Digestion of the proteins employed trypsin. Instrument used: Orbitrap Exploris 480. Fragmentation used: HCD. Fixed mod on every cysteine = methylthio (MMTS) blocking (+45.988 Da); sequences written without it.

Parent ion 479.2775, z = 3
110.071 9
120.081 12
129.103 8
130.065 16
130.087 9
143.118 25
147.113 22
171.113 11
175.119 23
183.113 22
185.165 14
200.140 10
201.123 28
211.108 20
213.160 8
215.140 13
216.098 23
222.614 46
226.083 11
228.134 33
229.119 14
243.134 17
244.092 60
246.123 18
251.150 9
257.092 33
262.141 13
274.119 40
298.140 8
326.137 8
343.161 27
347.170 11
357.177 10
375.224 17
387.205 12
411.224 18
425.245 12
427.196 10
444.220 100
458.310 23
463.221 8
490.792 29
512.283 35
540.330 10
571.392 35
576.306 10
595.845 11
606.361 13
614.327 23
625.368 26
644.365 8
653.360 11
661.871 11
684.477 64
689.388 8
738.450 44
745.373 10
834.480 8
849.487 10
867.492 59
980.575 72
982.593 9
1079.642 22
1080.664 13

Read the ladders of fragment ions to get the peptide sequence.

The precursor's neutral mass is 1434.811 Da, given m/z 479.2775 and charge 3+.

Starting from water plus a proton (19.018), the y series reads from the C-terminus:
y1 147.113: +128.095 = K
y2 262.141: +115.028 = D
y3 375.224: +113.083 = L/I
y4 512.283: +137.059 = H
y5 625.368: +113.085 = L/I
y6 738.450: +113.082 = L/I
y7 867.492: +129.042 = E
y8 980.575: +113.083 = L/I
y9 1079.642: +99.067 = V
MH+ minus the last y ion: 356.18 = a gap of unknown composition

Beginning at a proton (1.007), read the b ions from the N-terminus:
b2 228.134: +227.127 = a gap consistent with A + R, or L/I + N, or Q + V
b3 357.177: +129.043 = E

So far the sequence reads [227.127]EVLELLHLDK, with masses in place of the unread parts. L = Leu or Ile.

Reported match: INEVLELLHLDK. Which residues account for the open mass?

IN accounts for the 227.127 gap (calc. 227.127).
Peptide mass: 1434.808 Da (calculated).

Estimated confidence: 99%
Assignments: {"147.113": "y1", "262.141": "y2", "375.224": "y3", "512.283": "y4", "625.368": "y5", "738.450": "y6", "867.492": "y7", "980.575": "y8", "490.792": "y8^2", "1079.642": "y9", "540.330": "y9^2", "661.871": "y11^2", "228.134": "b2", "357.177": "b3", "129.103": "y1-H2O", "130.087": "y1-NH3", "849.487": "y7-H2O", "425.245": "y7-H2O^2", "595.845": "y10-H2O^2", "653.360": "y11-NH3^2", "211.108": "b2-NH3", "200.140": "a2", "343.161": "int. NEV", "110.071": "H immonium"}
Another precursor seems to contribute: AVEYLLMGIPGDR [z=3] - b2 171.113, y1 175.119, y3 347.170, y4 444.220, b4 463.221, b5 576.306, y6 614.327, b6 689.388